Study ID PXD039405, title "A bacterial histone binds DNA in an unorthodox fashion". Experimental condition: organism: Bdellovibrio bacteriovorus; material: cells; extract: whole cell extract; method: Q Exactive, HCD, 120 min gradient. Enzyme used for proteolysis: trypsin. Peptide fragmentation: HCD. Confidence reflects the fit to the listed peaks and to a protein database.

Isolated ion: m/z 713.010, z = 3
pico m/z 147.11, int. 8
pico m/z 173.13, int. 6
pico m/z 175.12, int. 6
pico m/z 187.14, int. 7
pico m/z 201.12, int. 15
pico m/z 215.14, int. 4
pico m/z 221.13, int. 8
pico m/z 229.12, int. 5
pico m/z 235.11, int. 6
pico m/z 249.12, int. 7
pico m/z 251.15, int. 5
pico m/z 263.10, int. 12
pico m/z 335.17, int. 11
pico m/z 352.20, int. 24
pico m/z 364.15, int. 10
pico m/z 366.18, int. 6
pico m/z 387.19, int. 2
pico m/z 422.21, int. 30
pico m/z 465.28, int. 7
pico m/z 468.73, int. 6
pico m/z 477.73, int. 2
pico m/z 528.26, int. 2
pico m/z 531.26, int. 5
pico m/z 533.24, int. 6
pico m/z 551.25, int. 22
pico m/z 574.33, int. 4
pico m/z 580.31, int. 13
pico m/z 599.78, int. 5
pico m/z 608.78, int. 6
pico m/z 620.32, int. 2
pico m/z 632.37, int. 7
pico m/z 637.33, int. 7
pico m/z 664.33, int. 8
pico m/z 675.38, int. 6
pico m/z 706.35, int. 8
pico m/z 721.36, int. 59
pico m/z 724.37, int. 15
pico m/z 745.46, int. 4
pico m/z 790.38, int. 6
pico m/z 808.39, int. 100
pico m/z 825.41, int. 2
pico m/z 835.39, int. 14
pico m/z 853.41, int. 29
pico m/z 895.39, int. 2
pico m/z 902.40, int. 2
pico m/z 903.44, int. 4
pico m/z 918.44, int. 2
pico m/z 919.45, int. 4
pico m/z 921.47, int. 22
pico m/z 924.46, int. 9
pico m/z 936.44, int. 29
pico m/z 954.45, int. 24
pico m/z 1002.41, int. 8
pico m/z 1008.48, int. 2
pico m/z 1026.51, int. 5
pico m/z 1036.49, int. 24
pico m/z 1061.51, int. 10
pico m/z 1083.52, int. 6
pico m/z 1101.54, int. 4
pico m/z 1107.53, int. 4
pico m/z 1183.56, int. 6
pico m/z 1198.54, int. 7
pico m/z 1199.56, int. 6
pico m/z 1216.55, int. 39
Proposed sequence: TLHLDGSETFDISGIESGMK, confident
PTMs: none | Elemental formula: C91H145N23O34S | Cleavages seen: 17 of 19 | Protein match: Aconitate hydratase (B9G79_03475, A0A1Z3N5E4) | Residues: 827-846 | Organism: Bdellovibrio bacteriovorus
Ion assignments: y1 = 147.11 | int IS-CO = 173.13 | a2 = 187.14 | int IS = 201.12 | b2 = 215.14 | int TF-CO = 221.13 | int LD = 229.12 | int FD-CO = 235.11 | int TF = 249.12 | int LH = 251.15 | int FD = 263.10 | y3 = 335.17 | b3 = 352.20 | int TFD = 364.15 | int HLD = 366.18 | int SGIE = 387.19 | y4 = 422.21 | b4 = 465.28 | b9-H2O²⁺ = 468.73 | b9²⁺ = 477.73 | y5-H2O = 533.24 | y5 = 551.25 | b5 = 580.31 | b11-H2O²⁺ = 599.78 | b11²⁺ = 608.78 | b6 = 637.33 | y6 = 664.33 | b7-H2O = 706.35 | y7 = 721.36 | b7 = 724.37 | y8-H2O = 790.38 | y8 = 808.39 | a8 = 825.41 | b8-H2O = 835.39 | b8 = 853.41 | y9 = 921.47 | b9-H2O = 936.44 | b9 = 954.45 | y10 = 1036.49 | b10-H2O = 1083.52 | y11 = 1183.56 | b11-H2O = 1198.54 | b11 = 1216.55